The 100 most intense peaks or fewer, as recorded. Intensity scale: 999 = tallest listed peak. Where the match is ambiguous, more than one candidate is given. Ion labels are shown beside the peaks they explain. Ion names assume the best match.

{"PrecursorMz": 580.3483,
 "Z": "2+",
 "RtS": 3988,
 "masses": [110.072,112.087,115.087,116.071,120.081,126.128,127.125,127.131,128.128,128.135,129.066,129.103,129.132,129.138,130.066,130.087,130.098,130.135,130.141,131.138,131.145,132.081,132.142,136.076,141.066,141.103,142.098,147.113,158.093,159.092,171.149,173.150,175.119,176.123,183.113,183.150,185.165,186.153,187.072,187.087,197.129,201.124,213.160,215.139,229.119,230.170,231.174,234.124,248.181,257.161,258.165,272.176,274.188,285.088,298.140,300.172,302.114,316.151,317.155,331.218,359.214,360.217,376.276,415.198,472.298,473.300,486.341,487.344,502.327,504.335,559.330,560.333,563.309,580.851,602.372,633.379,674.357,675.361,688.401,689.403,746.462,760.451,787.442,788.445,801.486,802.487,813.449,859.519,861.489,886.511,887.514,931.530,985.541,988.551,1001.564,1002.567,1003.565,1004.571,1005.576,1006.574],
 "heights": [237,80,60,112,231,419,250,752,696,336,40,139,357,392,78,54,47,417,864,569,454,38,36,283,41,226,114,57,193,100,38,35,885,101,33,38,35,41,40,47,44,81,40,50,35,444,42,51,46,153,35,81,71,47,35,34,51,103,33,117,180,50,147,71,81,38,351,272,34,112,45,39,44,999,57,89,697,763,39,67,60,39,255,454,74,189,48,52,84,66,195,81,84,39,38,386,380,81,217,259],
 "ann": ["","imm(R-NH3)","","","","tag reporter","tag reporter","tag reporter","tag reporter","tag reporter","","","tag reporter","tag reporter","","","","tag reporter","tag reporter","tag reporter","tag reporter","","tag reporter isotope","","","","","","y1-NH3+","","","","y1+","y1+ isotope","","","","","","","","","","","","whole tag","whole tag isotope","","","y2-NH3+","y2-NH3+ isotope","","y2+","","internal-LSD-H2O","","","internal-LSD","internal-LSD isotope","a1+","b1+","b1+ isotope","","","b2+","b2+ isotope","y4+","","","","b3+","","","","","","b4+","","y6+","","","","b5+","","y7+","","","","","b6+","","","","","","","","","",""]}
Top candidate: (tmt)-ELSDLVVR
Confidence: 0.99
Molecular formula: C48[13C]4H91N12[15N]O16
Monoisotopic mass: 1158.6811 Da
Error: +0.8 ppm
Intensity explained: 55%
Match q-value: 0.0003
Protein's organism: Drosophila melanogaster

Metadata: The biological source of the sample is Drosophila melanogaster. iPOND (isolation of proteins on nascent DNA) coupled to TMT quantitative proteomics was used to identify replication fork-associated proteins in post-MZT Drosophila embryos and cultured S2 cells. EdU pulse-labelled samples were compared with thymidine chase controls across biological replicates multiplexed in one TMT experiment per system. Cleaved with trypsin. Spectra were acquired by HCD fragmentation.